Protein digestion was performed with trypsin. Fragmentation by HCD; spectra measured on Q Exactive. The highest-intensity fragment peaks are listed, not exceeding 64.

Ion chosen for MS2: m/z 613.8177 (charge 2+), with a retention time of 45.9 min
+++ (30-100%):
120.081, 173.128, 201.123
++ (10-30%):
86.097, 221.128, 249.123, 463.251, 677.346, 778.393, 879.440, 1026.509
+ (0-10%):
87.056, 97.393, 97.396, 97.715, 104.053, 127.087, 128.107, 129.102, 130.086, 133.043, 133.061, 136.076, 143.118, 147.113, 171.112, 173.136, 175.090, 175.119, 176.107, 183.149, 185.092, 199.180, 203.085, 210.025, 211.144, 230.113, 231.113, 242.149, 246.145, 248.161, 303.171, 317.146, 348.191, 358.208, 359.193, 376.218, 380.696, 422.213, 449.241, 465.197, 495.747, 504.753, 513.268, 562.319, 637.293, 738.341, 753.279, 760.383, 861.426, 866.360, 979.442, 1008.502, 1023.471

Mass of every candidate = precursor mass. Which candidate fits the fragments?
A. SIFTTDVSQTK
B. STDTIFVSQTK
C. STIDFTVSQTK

It's A: SIFTTDVSQTK.

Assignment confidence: near certain, 99%
Annotated peaks: 86.097 is imm. L/I | 120.081 is imm. F | 129.102 is y1-18 | 130.086 is y1-17 | 147.113 is y1 | 173.128 is a2 | 201.123 is b2 | 221.128 is internal FT-28 | 230.113 is internal QT | 231.113 is internal FT-18 | 248.161 is y2 | 249.123 is internal FT | 317.146 is internal SQT | 348.191 is b3 | 358.208 is y3-18 | 359.193 is y3-17 | 376.218 is y3 | 380.696 is y7-18(2+) | 449.241 is b4 | 463.251 is y4 | 465.197 is internal FTTD | 504.753 is y9-18(2+) | 562.319 is y5 | 677.346 is y6 | 760.383 is y7-18 | 778.393 is y7 | 861.426 is y8-18 | 879.440 is y8 | 1008.502 is y9-18 | 1026.509 is y9